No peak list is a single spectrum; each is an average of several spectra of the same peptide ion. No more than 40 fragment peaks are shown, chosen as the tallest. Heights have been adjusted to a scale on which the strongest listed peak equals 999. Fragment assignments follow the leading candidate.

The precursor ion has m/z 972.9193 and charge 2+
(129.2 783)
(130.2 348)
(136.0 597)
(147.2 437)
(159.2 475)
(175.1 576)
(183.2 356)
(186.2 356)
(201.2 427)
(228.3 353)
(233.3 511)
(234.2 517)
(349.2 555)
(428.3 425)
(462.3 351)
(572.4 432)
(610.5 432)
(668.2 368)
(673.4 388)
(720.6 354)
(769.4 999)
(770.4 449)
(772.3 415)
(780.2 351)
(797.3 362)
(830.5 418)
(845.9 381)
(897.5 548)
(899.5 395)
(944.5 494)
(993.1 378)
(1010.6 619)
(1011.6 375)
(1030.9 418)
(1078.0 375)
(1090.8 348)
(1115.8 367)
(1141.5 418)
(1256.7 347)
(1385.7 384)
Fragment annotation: 147.2 [y1], 234.2 [y2], 349.2 [y3], 462.3 [y4], 769.4 [y6], 897.5 [y7], 1010.6 [y8], 1141.5 [y9], 1256.7 [y10], 1385.7 [y11], 159.2 [b2], 129.2 [y1-H2O], 770.4 [y6 isotope], 1011.6 [y8 isotope]
Putative peptide: ASGQSEEDMLQC(cam)FIDSK
Confidence: almost certain
Other candidates: none
Modified residues: carbamidomethylation on C12 | Formula: C79H125N21O32S2 | Theoretical neutral mass: 1943.8241 Da | Matched intensity: 41% | Cleavages seen: 11 of 16 | Residues the ladder does not order: A1-S2, G3-E6, C12-F13

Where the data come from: Sample: Zea mays. Which fragmentation method? HCD. The fragment scans are low resolution (about ±0.5 m/z).